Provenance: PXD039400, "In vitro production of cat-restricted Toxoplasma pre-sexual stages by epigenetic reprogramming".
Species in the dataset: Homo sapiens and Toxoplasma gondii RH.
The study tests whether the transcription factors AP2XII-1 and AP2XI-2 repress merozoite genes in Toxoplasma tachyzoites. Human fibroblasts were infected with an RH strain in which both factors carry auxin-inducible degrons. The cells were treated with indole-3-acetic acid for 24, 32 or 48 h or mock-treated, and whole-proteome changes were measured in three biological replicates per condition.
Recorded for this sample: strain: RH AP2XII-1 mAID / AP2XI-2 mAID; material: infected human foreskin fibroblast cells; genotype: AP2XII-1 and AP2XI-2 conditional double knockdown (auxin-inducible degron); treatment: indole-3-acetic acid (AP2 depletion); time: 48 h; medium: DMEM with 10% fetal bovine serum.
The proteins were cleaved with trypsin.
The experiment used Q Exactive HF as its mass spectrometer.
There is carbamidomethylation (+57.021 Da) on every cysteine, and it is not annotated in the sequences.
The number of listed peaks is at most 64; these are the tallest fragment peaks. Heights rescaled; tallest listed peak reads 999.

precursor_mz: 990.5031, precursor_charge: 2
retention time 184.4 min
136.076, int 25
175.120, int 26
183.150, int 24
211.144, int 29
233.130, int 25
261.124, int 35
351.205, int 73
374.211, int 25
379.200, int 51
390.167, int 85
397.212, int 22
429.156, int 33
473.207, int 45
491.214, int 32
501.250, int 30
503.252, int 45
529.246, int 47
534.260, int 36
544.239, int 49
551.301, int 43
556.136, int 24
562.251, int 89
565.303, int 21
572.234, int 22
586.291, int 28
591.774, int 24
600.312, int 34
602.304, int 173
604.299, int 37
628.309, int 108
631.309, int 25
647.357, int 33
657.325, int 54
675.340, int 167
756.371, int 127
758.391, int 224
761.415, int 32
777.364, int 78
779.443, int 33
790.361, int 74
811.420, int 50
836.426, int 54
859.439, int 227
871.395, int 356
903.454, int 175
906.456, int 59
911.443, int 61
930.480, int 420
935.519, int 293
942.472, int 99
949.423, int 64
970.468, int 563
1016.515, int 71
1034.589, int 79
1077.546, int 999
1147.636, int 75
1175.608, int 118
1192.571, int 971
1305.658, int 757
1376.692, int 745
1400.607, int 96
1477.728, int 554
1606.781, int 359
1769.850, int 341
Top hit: LPYETALDFATGVGGNAQR - highly likely, 90%
Elemental formula: C87H134N24O29; Mass error: +8.5 ppm; Intensity explained: 68%; Cleavages seen: 13 of 18; Source protein: Exportin-1/Importin-beta-like domain-containing protein (BN1205_046390, V4ZCC7); Position in protein: 785-803; Taxon: Toxoplasma gondii; Measured neutral mass: 1978.992 Da
Labelled peaks: 136.076 (immonium Y), 175.120 (y1), 183.150 (a2), 211.144 (b2), 233.130 (internal-PY-CO), 261.124 (internal-PY), 374.211 (b3), 390.167 (internal-PYE), 491.214 (internal-PYET), 503.252 (b4), 562.251 (internal-PYETA), 586.291 (b5-H2O), 602.304 (y6), 604.299 (b5), 657.325 (b6-H2O), 675.340 (b6), 758.391 (y8), 859.439 (y9), 903.454 (b8), 930.480 (y10), 1077.546 (y11), 1192.571 (y12), 1305.658 (y13), 1376.692 (y14), 1477.728 (y15), 1606.781 (b16), 1769.850 (y17)
Apparently also in the isolation window: YVEHVQDVPCGNTCCLVGVDQYLLK/3 at m/z 989.46, with 529.246 (b4), 628.309 (b5), 756.371 (b6), 871.395 (b7), 935.519 (y8), 970.468 (b8), 1034.589 (y9)